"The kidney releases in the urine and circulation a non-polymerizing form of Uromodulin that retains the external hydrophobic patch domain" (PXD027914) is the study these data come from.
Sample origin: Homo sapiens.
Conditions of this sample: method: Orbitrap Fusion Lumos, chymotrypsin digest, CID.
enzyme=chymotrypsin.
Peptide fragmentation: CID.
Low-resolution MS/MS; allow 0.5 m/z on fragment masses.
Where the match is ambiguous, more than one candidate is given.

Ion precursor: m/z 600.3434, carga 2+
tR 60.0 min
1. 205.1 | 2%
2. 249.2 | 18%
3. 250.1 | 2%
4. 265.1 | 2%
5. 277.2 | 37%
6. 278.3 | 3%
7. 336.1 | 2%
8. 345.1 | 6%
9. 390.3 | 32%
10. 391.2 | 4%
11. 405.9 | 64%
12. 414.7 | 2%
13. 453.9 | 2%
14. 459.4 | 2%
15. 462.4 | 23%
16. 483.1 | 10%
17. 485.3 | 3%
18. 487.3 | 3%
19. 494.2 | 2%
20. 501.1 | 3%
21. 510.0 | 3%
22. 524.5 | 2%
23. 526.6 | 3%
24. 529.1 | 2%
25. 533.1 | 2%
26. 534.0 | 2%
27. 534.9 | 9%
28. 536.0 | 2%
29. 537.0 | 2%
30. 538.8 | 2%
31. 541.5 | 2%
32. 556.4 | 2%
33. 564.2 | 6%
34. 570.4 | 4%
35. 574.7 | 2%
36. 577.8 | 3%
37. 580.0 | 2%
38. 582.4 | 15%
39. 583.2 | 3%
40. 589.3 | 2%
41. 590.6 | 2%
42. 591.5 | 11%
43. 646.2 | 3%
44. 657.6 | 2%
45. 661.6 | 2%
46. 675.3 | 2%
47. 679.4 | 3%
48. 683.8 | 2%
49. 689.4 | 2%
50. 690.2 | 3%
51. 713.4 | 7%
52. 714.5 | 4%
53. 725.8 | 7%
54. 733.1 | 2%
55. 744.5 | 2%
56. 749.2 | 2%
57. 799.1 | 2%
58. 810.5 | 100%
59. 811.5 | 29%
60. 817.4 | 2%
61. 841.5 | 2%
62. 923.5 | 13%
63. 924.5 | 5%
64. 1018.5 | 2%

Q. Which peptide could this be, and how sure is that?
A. YLLPPAREQL
ID confidence: 99%
Next best: none

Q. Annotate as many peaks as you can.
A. a2+ (249.2) | b2+ (277.2) | b3+ (390.3) | b3+ isotope (391.2) | y7++ (405.9) | a4+ (459.4) | y8++ (462.4) | b4+ (487.3) | b9++ (534.9) | a5+ (556.4) | parent-H2O++ (591.5) | y6+ (713.4) | y6+ isotope (714.5) | y7+ (810.5) | y8+ (923.5) | y8+ isotope (924.5)

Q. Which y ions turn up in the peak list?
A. y6, y7 and y8.